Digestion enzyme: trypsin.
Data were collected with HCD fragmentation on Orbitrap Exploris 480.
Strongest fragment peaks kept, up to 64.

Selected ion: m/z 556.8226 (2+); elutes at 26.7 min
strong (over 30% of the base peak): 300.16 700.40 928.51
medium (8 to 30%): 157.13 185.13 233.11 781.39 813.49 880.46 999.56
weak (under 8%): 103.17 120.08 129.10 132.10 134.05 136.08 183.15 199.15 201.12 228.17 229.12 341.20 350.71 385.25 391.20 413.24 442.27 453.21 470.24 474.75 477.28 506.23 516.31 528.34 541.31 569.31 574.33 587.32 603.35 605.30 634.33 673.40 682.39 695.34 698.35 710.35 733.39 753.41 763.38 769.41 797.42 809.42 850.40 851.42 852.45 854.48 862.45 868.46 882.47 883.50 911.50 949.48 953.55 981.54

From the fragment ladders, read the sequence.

The precursor has m/z 556.8226 and charge 2+, which gives a neutral mass of 1111.631 Da.

y series, C-terminal residue first, counted from water plus a proton (19.018):
y1 132.10: +113.08 = L/I
y? 516.31: +384.21 = an unassigned stretch
y? 603.35: +87.04 = S
y? 700.40: +97.05 = P
y? 813.49: +113.09 = L/I
y? 928.51: +115.02 = D
y? 999.56: +71.05 = A
From the final y ion to the full peptide (MH+): 113.08 = L/I

We read the b series from the N-terminus, starting from a proton (1.007):
b2 185.13: +184.12 = a gap (could be A + L/I, in either order)
b3 300.16: +115.03 = D
b4 413.24: +113.08 = L/I
b? 882.47: +469.23 = an unassigned stretch
b? 981.54: +99.07 = V
Gap from the last b ion to MH+ - H2O: 113.09 = L/I

From b 882.47, y 516.31 and the neutral mass: 285.13 = a gap (could be E + R, or V + W, in either order)

Result: LADLPS[285.13 Da]VL, incomplete where a mass is shown. Leu and Ile weigh the same, so both are written L.

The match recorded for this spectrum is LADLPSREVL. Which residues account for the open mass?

285.13 Da is RE, whose residues add up to 285.144.
Calculated mass 1111.624 Da; observed 1111.631 Da.

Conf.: secure
Interpreted peaks:
132.10 y1
157.13 a2
185.13 b2
201.12 int. DL-CO
229.12 int. DL
300.16 b3
341.20 int. PSR
350.71 y6 2+
385.25 a4
413.24 b4
470.24 int. PSRE
516.31 y4
569.31 int. PSREV
603.35 y5
682.39 y6-H2O
700.40 y6
813.49 y7
854.48 a8
882.47 b8
928.51 y8
953.55 a9
981.54 b9
999.56 y9